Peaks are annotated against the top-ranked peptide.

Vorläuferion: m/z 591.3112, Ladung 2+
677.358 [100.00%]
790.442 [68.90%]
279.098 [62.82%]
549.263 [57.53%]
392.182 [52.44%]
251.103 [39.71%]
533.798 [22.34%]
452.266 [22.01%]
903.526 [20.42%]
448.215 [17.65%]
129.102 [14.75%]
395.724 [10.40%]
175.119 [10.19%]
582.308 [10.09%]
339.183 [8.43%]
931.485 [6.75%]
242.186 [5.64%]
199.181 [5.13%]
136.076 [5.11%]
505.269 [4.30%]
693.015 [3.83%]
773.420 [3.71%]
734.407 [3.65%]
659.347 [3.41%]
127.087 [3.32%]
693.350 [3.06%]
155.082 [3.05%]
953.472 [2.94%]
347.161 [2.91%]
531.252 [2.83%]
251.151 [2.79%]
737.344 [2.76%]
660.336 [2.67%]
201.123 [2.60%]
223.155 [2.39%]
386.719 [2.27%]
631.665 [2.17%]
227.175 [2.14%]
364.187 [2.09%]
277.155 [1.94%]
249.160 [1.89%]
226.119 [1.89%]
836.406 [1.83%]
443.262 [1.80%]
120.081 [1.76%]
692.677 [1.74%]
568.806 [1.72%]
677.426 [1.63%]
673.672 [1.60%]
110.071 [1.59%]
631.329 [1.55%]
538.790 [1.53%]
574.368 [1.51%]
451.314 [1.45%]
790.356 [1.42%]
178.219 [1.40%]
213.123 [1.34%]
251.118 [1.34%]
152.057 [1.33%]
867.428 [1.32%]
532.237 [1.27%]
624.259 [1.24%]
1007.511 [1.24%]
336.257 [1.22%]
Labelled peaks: 175.119 = y1 +R, 448.215 = y4 +GSE, 549.263 = y5 +T, 677.358 = y6 +K, 339.183 = y6^2, 790.442 = y7 +I, 395.724 = y7^2, 903.526 = y8 +L, 452.266 = y8^2, 533.798 = y9^2 +Y, 279.098 = b2 +DY, 392.182 = b3 +L, 505.269 = b4 +I, 734.407 = b6 +KT, 1007.511 = b9 +GSE, 531.252 = y5-H2O, 532.237 = y5-NH3, 659.347 = y6-H2O, 660.336 = y6-NH3, 386.719 = y7-H2O^2, 443.262 = y8-H2O^2, 773.420 = b7-H2O, 251.103 = a2, 364.187 = a3, 582.308 = precursor-H2O^2, 199.181 = internal LI-CO, 227.175 = internal LI, 242.186 = internal IK, 249.160 = internal YL-CO, 277.155 = internal YL, 136.076 = imm(Y)
Possible sequences: {"DYLIKTGSER": "low, 50%", "DYLLKTGSER": "low, 50%"}
Neutral mass: 1180.608 Da

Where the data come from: Origin (species): Homo sapiens. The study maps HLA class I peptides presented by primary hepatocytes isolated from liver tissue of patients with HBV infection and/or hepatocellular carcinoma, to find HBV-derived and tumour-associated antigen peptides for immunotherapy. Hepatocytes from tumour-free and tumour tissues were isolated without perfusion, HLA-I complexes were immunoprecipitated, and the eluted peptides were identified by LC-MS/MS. Sample details: extract: HLA-I bound peptides (immunoprecipitation). Note that the peptides were measured with no protease digestion. Instrument: Orbitrap Fusion Lumos (fragmentation by HCD).